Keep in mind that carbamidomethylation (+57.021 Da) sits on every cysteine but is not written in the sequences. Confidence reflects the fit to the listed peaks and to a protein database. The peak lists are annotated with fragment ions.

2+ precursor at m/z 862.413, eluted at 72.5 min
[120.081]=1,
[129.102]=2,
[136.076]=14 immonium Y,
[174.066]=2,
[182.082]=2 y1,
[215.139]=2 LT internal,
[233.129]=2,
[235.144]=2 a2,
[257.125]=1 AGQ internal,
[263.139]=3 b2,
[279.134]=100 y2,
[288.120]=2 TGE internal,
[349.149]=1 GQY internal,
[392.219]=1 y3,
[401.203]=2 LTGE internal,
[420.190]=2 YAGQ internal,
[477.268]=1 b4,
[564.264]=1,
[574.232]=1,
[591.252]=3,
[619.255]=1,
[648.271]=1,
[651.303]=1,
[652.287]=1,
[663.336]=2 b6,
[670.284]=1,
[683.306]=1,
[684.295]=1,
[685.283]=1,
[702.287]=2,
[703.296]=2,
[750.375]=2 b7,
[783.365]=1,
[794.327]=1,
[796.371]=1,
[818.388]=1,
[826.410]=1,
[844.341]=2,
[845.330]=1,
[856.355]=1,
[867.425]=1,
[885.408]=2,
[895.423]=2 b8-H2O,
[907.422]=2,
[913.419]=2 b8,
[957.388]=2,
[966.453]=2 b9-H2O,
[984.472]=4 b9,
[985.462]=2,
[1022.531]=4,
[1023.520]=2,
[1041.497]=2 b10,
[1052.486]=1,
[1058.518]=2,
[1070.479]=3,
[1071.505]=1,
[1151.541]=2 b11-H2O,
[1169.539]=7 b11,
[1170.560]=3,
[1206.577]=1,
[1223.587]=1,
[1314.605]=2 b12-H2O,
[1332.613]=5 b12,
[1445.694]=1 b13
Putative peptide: VYLTGESYAGQYIPY, high, 99%
PTMs: none
Calculated mass: 1722.8141 Da
Cleavages seen: 11 of 14
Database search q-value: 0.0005
From protein: Carboxypeptidase (AO090020000351, Q2U4G6)
Location: 200-214
Taxon: Aspergillus oryzae
Neutral mass: 1722.811 Da
Residues the ladder does not order: V1-Y2, L3-T4, G5-E6

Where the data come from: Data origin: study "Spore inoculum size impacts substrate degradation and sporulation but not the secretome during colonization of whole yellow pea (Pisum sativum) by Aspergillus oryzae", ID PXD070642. Species in the dataset: Lathyrus oleraceus and Aspergillus oryzae RIB40. Sample details: material: aqueous extract of colonized pea; time: 7 days; medium: whole yellow pea (solid-state fermentation). Digest: trypsin. Analysis was carried out on Orbitrap Exploris 480.